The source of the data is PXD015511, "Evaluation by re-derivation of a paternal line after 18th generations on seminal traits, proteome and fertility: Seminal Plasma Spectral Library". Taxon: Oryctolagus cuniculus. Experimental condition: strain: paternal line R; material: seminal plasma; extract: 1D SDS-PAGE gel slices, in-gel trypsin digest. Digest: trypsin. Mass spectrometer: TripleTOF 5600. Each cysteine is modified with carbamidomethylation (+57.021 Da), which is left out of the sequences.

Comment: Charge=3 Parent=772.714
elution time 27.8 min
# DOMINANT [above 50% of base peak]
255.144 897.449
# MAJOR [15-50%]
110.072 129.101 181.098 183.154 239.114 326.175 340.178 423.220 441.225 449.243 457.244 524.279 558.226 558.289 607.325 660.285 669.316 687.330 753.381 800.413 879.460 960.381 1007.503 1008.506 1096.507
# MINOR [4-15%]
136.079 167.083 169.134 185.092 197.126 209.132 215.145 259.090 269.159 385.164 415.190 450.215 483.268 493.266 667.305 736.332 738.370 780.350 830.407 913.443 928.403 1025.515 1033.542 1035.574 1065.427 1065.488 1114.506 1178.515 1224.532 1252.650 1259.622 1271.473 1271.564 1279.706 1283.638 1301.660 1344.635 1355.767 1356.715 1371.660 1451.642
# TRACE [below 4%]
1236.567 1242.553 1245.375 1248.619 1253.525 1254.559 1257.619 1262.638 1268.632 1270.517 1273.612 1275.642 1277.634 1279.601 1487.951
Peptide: LGKGPTM(ox)EM(ox)NSIQPIETTTHV
Reliability: fairly high
Modified residues: oxidation on M7 and oxidation on M9
Chemical formula: C97H162N26O35S2
Matched intensity: 37%
Fragment matches:
  255.144 y2
  687.330 y6
  1008.506 y9-NH3
  669.316 y6-H2O
  558.289 y5
  110.072 immonium H
  800.413 y7
  457.244 y4
  449.243 y8++
  879.460 y8-H2O
  1007.503 y9-H2O
  1178.515 b11
  269.159 b6-NH3++
  830.407 b8
  913.443 b9-CH4SO
  1025.515 y9